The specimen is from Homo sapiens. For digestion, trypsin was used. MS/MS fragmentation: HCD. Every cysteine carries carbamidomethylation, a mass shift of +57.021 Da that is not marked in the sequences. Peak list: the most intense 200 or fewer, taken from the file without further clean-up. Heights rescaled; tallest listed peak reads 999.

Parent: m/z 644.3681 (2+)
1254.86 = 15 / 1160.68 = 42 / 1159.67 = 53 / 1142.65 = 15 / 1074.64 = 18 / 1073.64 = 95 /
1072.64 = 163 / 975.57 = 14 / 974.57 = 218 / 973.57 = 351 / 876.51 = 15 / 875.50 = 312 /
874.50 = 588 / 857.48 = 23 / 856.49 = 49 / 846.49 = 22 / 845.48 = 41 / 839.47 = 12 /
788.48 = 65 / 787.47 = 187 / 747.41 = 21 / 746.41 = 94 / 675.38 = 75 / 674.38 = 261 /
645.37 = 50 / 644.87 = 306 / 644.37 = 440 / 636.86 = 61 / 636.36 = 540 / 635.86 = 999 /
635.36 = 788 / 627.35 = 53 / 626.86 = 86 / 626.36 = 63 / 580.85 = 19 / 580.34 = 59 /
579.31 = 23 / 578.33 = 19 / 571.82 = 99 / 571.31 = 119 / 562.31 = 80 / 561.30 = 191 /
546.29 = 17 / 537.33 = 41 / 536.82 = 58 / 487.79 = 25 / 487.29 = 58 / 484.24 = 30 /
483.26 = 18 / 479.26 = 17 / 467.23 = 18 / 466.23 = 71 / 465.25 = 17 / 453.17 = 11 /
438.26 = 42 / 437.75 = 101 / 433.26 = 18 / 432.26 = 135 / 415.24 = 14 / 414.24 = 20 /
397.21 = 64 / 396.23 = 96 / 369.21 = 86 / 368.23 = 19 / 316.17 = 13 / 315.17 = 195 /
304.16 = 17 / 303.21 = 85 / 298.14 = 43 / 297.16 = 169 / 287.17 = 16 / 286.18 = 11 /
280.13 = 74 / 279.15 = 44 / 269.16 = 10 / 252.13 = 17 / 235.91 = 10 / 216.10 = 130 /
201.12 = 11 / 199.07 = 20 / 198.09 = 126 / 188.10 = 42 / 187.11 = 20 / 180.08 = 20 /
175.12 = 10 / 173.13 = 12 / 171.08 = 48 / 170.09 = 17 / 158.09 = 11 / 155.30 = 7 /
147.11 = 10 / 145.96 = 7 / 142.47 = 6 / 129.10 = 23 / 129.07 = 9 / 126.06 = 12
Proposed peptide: QSVVSLLEERK, probability 0.99
Molecular formula: C55H98N16O19 | Bond coverage: 10 of 10 | Source protein: Fibronectin type 3 and ankyrin repeat domains protein 1 (FANK1, Q8TC84) | Position in protein: 324-334 | Measured neutral mass: 1286.722 Da | Residues the ladder does not order: none
Peak identities:
precursor-NH3^2: 635.86
precursor-H2O^2: 635.36
y7: 874.50
precursor-NH3^2 iso1: 636.36
precursor^2: 644.37
y8: 973.57
y7 iso1: 875.50
precursor^2 iso1: 644.87
y5: 674.38
y8 iso1: 974.57
b3: 315.17
y4: 561.30
y6: 787.47
b3-H2O: 297.16
y9: 1072.64
y3: 432.26
b2: 216.10
b2-H2O: 198.09
b10^2: 571.31
y7^2: 437.75
b10^2 iso1: 571.82
b4-H2O: 396.23
y9 iso1: 1073.64
y2: 303.21
y5 iso1: 675.38
y6 iso1: 788.48
b4-NH3: 397.21
precursor-NH3^2 iso2: 636.86
y10^2: 580.34
y9^2: 536.82
y8^2: 487.29
y10: 1159.67
precursor^2 iso2: 645.37
b3-NH3: 298.14
a2: 188.10
y7^2 iso1: 438.26
y10 iso1: 1160.68
y9^2 iso1: 537.33
b5-NH3: 484.24
y8^2 iso1: 487.79
y7-NH3: 857.48
y1-H2O: 129.10
internal SV: 187.11
b4: 414.24
b2-NH3: 199.07
y9 iso2: 1074.64
y3 iso1: 433.26
b5-H2O: 483.26
a3: 287.17
y10-NH3: 1142.65
y7 iso2: 876.51
y8 iso2: 975.57
b3 iso1: 316.17
internal SL-CO: 173.13
internal SL: 201.12
y1: 147.11